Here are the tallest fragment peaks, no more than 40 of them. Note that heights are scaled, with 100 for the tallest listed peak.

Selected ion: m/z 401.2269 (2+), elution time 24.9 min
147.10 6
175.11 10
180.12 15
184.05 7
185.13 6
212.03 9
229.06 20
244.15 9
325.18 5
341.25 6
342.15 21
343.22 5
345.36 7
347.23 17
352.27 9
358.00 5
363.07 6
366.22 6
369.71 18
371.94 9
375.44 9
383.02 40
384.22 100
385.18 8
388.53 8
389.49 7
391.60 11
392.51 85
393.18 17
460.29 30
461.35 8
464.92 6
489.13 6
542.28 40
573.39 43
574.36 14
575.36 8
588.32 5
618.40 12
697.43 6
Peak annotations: 392.51 [prec-H2O(2+)]; 573.39 [y5]; 460.29 [y4]; 342.15 [b3]; 229.06 [b2]; 347.23 [y3]; 574.36 [y5 isotope]; 212.03 [b2-NH3]; 461.35 [y4 isotope]; 147.10 [y1]; 325.18 [b3-NH3]
Call: NNILAEK 0.90
Calculated monoisotopic mass: 800.4392 Da; Explained intensity: 39%; Protein's organism: Clostridioides difficile; Residues the ladder does not order: A5-E6

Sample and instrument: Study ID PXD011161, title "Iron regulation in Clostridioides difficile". Organism of origin: Clostridioides difficile 050-P50-2011. The study examines how Clostridioides difficile adapts to iron limitation and what role the ferric uptake regulator Fur plays, using transcriptomics, proteomics and metabolomics. Wild type and a fur mutant were grown in minimal medium with low (0.2 µM) or high (15 µM) iron and harvested in exponential phase. Conditions of this sample: material: cells (cytoplasmic proteome); genotype: wild type; treatment: high iron; dose: 15 µM iron; time: exponential growth phase; medium: Clostridium difficile minimal medium (CDMM). Proteolytic enzyme: trypsin. Fragmentation: CID; instrument: LTQ Orbitrap Elite. Low-resolution MS/MS; allow 0.5 m/z on fragment masses.